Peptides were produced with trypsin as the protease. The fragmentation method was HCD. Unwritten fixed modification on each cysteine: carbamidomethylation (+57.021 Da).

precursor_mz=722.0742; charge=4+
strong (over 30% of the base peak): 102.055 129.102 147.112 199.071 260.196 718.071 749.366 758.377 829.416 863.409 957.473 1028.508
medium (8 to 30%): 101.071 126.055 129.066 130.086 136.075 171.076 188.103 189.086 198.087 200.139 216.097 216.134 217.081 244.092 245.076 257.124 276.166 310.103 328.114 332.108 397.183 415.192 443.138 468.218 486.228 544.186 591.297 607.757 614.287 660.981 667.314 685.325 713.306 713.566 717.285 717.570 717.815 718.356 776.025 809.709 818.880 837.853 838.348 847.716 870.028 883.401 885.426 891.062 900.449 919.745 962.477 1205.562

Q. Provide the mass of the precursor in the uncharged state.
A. 2884.268 Da, which is the difference m/z − 1.00728 multiplied by 4.

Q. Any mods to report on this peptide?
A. None.

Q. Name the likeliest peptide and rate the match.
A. QSEDTNTESKESDTKNEVNGTSEDIK (0.99)

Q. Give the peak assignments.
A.
ion	m/z
y1 +K	147.112
y2 +I	260.196
y5 +SED	591.297
y7 +GT	749.366
y8 +N	863.409
y9 +V	962.477
y11 +NE	1205.562
y15(2+)	818.880
y16(2+) +E	883.401
y18(3+) +SK	660.981
y23(3+)	847.716
y25(3+) +SE	919.745
b2 +QS	216.097
y1-18	129.102
y1-17	130.086
b2-18	198.087
b2-17	199.071
b3-17	328.114
b4-17	443.138
b5-17	544.186
b13-18(2+)	717.285
a1	101.071
a2	188.103
precursor-18(4+)	717.570
precursor-17(4+)	717.815
int SED	332.108
Imm-E	102.055
precursor-17(4+) 13C	718.071

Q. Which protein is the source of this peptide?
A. Luc7-like protein 3 (LUC7L3, O95232), residues 399 to 424.

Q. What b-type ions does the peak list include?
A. b2.

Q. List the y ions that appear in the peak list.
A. y1, y2, y5, y7, y8, y9, y11, y15, y16, y18, y23 and y25.

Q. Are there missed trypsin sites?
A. Count: 2. Location: after K10 and K15.